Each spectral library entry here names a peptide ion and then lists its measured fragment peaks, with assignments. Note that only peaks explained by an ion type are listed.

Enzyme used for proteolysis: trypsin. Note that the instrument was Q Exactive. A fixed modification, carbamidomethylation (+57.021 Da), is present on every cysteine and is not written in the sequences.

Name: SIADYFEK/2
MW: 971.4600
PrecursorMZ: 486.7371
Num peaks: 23
84.045 7 E-H2O immonium
84.082 14 K-NH3 immonium
86.097 41 L/I immonium
88.040 4 D immonium
102.056 14 E immonium
120.081 6 F immonium
129.103 10 y1-H2O
130.087 1 y1-NH3
136.076 9 Y immonium
147.114 5 y1
173.129 100 a2
185.130 2 internal-IA
187.073 4 internal-AD
201.124 15 b2
258.147 5 y2-H2O
276.157 6 y2
277.119 1 internal-FE
350.137 8 internal-ADY
423.226 6 y3
497.206 1 internal-ADYF
586.290 8 y4
701.313 3 y5
772.355 30 y6
Confidence in the match: 0.99

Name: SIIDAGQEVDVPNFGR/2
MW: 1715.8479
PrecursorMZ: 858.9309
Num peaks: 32
120.081 4 F immonium
173.129 41 a2
175.120 5 y1
186.088 4 internal-GQ
187.072 2 internal-DA
201.124 47 b2
229.119 10 internal-ID
232.142 8 y2
257.125 3 internal-AGQ
296.197 3 b3-H2O
300.156 7 internal-IDA
314.209 4 b3
372.153 4 internal-DAGQ
379.211 7 y3
411.229 2 b4-H2O
426.200 4 internal-DVPN
429.237 8 b4
472.280 3 a5
500.277 4 b5
572.284 2 y10-NH3++
573.285 7 y5-NH3
590.307 100 y5
689.375 42 y6
797.380 2 b8-NH3
804.407 35 y7
903.477 23 y8
1032.517 24 y9
1143.552 4 y10-NH3
1160.581 12 y10
1217.598 40 y11
1288.636 18 y12
1403.662 22 y13
Confidence in the match: 0.99